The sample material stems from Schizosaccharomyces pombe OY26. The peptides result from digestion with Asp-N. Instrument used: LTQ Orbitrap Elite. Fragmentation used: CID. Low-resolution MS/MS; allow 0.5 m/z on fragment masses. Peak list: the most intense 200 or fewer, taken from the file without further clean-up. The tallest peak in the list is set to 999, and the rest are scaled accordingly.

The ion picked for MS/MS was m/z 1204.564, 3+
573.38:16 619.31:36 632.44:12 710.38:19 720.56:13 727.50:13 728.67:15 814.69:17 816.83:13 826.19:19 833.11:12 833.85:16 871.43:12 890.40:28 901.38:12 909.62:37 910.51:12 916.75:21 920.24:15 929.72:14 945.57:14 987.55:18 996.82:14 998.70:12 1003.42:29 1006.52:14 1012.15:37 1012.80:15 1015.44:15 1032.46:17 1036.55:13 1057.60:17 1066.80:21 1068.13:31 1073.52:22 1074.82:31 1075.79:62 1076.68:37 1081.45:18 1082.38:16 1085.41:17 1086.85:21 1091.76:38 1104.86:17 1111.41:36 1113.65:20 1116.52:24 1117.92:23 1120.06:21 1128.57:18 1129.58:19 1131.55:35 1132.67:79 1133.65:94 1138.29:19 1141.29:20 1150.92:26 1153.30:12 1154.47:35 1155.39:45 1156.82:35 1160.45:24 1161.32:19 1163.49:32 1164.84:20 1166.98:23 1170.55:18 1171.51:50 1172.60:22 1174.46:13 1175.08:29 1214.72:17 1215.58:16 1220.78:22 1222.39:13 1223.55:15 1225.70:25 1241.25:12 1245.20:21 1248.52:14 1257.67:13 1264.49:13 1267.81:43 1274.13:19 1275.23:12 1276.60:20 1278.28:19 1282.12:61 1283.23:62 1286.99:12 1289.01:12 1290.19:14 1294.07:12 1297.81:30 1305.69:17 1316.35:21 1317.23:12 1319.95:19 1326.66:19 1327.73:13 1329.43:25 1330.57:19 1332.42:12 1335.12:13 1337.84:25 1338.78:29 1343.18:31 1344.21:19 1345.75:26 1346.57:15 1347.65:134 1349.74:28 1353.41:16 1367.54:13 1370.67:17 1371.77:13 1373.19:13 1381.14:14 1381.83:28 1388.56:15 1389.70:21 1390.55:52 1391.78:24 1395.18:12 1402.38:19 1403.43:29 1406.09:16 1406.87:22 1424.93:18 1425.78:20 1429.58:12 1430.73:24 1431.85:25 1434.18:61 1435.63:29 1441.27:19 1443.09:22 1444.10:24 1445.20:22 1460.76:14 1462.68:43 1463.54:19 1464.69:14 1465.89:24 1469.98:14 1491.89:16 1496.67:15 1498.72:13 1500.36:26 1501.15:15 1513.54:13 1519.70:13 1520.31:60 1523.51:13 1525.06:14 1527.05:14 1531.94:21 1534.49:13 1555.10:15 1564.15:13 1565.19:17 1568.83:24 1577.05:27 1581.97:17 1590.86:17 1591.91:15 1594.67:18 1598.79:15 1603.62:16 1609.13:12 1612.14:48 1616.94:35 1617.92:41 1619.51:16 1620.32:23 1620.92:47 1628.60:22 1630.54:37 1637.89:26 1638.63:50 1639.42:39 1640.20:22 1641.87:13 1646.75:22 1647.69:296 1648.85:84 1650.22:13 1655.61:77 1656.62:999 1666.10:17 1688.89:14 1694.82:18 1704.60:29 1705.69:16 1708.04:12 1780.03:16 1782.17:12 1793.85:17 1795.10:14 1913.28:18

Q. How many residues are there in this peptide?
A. 33 residues.

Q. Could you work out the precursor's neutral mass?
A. Using (m/z − 1.00728) × 3, the mass is 3610.670 Da.

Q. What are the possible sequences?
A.
* DEIQQLSLKVFESVYKNQNQGNESSGDNSAPEG, 99%

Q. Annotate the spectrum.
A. y12 at 1163.49, y25²⁺ at 1343.18, b12 at 1430.73, b14 at 1616.94, b19²⁺ at 1132.67, b22²⁺ at 1282.12, b29²⁺ at 1620.32, b30-NH3²⁺ at 1647.69, b12 M+1 at 1431.85, b14 M+1 at 1617.92

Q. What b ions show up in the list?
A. b12, b14, b19, b22 and b29.

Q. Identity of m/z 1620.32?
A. The signal at m/z 1620.32 corresponds to b29²⁺, namely the first 29 residues (DEIQQLSLKVFESVYKNQNQGNESSGDNS), charge 2+.

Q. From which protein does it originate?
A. Iron-sulfur cluster biogenesis chaperone, mitochondrial (ssc1, P22774), residues 639 to 671.

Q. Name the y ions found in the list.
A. y12 and y25.